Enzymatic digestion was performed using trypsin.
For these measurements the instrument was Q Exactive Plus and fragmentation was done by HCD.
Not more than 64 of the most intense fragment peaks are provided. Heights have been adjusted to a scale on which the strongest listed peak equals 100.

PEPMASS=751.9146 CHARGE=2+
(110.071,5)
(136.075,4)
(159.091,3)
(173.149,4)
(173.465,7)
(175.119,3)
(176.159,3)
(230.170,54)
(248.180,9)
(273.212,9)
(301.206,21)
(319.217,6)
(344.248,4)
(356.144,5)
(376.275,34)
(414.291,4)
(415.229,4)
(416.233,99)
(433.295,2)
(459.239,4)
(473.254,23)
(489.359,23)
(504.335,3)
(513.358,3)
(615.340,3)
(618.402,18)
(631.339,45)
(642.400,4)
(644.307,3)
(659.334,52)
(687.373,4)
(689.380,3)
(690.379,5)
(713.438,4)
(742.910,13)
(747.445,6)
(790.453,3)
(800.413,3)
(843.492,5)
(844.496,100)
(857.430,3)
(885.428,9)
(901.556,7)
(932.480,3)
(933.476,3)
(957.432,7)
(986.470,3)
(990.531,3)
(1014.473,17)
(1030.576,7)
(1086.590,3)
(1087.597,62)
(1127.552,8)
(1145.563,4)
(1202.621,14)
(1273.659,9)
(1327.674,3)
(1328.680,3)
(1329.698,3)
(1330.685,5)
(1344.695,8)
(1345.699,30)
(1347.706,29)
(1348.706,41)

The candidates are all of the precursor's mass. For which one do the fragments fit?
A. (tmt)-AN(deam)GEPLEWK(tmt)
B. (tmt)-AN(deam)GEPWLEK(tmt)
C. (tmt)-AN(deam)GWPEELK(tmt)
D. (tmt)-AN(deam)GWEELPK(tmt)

It is C, (tmt)-AN(deam)GWPEELK(tmt).

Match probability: 0.99
Peak labels:
y1 376.28
y2 489.36
y3 618.40
y4 747.45
y5 844.50
y6 1030.58
y7 1087.60
y8 1202.62
b1 301.21
b2 416.23
b3 473.25
b4 659.33
b6 885.43
b7 1014.47
b8 1127.55
a1 273.21
a4 631.34
a6 857.43
a7 986.47
precursor-H2O^2 742.91
internal PEE 356.14
Imm-W 159.09
whole tag 230.17